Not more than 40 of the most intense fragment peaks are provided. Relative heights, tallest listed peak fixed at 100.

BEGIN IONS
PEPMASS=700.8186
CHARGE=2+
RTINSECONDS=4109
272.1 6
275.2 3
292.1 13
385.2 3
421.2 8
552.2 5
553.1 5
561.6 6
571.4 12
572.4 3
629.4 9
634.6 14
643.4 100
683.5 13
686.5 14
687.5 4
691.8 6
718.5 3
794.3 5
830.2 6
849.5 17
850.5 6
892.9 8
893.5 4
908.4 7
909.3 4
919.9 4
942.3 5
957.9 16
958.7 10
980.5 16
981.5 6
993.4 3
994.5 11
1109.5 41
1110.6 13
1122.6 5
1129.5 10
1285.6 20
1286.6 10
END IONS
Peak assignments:
y2: 272.1
b2-NH3: 275.2
b2: 292.1
y3: 385.2
b3: 421.2
b4: 552.2
y4: 571.4
y4 isotope: 572.4
b9++: 643.4
y5: 686.5
y5 isotope: 687.5
precursor-H2O++: 691.8
b6: 830.2
y6: 849.5
y6 isotope: 850.5
y7: 980.5
y7 isotope: 981.5
y8: 1109.5
y8 isotope: 1110.6
b8: 1129.5
b9: 1285.6
b9 isotope: 1286.6
Leading candidate: YQEMYDWLRP
Estimated confidence: 99%
Other contenders: none
Modifications: none; Formula: C65H89N15O18S; Theoretical neutral mass: 1399.6231 Da; Share of listed intensity explained: 71%; Bond coverage: 8 of 9; Protein match: Glycogen synthase (glgA, A0A1M5X2V7); Protein positions: 472-481

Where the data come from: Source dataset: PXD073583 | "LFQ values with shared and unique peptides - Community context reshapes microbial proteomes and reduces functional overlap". Protein cleavage by trypsin. The method of fragmentation was CID. MS2 resolution: low (0.5 m/z tolerance).